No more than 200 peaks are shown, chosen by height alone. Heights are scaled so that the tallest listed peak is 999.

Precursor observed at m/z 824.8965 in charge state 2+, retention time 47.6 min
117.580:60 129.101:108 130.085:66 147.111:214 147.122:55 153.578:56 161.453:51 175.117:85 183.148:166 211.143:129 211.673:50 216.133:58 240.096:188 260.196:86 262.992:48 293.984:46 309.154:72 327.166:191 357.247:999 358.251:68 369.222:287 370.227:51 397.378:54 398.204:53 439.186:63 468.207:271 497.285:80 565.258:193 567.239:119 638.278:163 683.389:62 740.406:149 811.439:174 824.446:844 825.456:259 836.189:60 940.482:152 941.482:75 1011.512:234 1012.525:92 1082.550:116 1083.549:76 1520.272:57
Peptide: (-17.03)-QEPTQAAEAGSVQPPR
Match probability: 99%
PTMs: cyclisation to pyroglutamate on the N-terminus | Chemical formula: C69H109N21O26 | Precursor mass error: -4.1 ppm | Matched intensity: 34% | Bonds covered: 10 of 15 | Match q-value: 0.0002 | Protein match: Putative NHL repeat protein (NITMOv2_1342, A0A0K2G9Z7) | Order not shown by the fragments: Q1-T4, S11-V12
Fragment annotation: 175.117: y1, 369.222: y3, 497.285: y4, 683.389: y6, 740.406: y7, 811.439: y8, 940.482: y9, 1011.512: y10, 1082.550: y11, 439.186: b4, 567.239: b5, 638.278: b6, 309.154: int. PTQ-H2O, 327.166: int. PTQ, 398.204: int. PTQA, 370.227: y3 13C, 941.482: y9 13C, 1083.549: y11 13C

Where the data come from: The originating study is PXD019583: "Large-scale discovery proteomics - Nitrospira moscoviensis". The sample material stems from Nitrospira moscoviensis. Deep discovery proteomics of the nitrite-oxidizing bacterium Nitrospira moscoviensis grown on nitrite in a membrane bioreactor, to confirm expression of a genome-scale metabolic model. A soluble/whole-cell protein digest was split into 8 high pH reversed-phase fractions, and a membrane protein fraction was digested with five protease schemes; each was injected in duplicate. Sample conditions: run type: fraction series; strain: M-1; genome: NZ_CP011801.1; material: cells; medium: NOB mineral salts medium with nitrite; setting: membrane bioreactor, steady state; extract: soluble protein fraction, high pH reversed-phase fractionated; fraction: high pH fraction 2. The proteins underwent trypsin digestion. Spectra from Q Exactive.